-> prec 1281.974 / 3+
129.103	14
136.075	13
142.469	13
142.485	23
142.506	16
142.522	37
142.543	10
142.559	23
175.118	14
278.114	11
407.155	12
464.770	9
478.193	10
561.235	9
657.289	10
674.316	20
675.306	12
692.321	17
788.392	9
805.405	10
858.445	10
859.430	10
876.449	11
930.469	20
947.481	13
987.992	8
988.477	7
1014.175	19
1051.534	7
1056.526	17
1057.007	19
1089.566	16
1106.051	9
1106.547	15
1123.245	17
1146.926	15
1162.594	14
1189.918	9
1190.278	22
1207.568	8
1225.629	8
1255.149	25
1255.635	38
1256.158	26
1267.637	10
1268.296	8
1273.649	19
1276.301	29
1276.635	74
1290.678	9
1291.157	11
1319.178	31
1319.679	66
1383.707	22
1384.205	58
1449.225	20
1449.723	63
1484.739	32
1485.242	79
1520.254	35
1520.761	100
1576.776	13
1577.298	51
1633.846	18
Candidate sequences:
1. YNEATLLAAMEGAGKLVHDEELAAAMSERGLGTPATR - very strong, 99%
Modifications: none
Formula: C163H267N47O56S2
Theoretical neutral mass: 3842.8931 Da
From protein: DNA topoisomerase (Amuc_0898, B2UQJ6)
Species: Akkermansia muciniphila
Measured neutral mass: 3842.900 Da
Ion assignments:
1520.76 b15+
1485.24 y29++ 13C
1276.64 b25-NH3++
1319.68 y26++ 13C
1449.72 y28++ 13C
1384.21 y27++ 13C
1520.25 y30++
1484.74 y29++
1319.18 y26++
1276.30 p-NH3+++
1255.15 y24++
1383.71 y27++
930.47 y18++
674.32 b6-H2O+
1449.23 y28++
1633.85 b16+
692.32 b6+
1056.53 y20++
1106.55 y21++ 13C
1162.59 y22++
175.12 y1+
1576.78 y31++
136.08 imm(Y)
947.48 b9+
675.31 b6-NH3+
407.16 b3+
278.11 b2+
876.45 b8+
478.19 b4+
805.41 b7+
859.43 b8-NH3+
858.45 b8-H2O+
561.24 b5-H2O+
788.39 b7-NH3+
464.77 y9++
1290.68 y25++
1106.05 y21++
987.99 y19++
1207.57 b11+

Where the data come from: The sample material stems from Akkermansia muciniphila ATCC BAA-835. The protein sample was treated with trypsin for digestion. Acquisition details: instrument Orbitrap Exploris 480, fragmentation HCD.